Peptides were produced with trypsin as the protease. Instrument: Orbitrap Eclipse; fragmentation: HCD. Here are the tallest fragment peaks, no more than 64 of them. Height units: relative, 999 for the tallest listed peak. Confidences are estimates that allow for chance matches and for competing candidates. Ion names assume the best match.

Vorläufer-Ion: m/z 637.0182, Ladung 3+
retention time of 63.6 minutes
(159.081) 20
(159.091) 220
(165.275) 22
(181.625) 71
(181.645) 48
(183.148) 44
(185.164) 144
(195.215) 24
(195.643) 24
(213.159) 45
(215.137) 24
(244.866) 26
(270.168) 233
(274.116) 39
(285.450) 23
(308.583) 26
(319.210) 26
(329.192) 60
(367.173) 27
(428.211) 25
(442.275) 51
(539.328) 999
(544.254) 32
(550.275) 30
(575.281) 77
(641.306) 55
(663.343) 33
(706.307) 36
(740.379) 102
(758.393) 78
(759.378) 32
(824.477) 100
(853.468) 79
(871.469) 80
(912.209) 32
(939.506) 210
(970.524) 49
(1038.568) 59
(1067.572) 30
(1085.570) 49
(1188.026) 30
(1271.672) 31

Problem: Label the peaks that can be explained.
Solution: 159.091 Imm-W | 185.164 a2 | 213.159 b2 | 215.137 internal TL | 270.168 y5^2+ | 329.192 y3 | 442.275 y4 | 539.328 y5 | 740.379 b7-H2O | 758.393 b7 | 824.477 y7 | 853.468 b8-H2O | 871.469 b8 | 939.506 y8 | 1038.568 y9 | 1067.572 b10-H2O | 1085.570 b10

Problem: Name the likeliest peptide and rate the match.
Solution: VIDSLETLVDWVPIGPR, near certain

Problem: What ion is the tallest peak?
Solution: That's y5 at m/z 539.328, in other words the last 5 residues (PIGPR), charge 1+.

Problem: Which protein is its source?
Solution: Vesicular-fusion protein SEC18 (SEC18, P18759), residues 622 to 638.

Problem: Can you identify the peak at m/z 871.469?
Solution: Ion: b8. m/z: 871.469. Corresponds to the first 8 residues (VIDSLETL), charge 1+.

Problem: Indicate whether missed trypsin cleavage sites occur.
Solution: None present.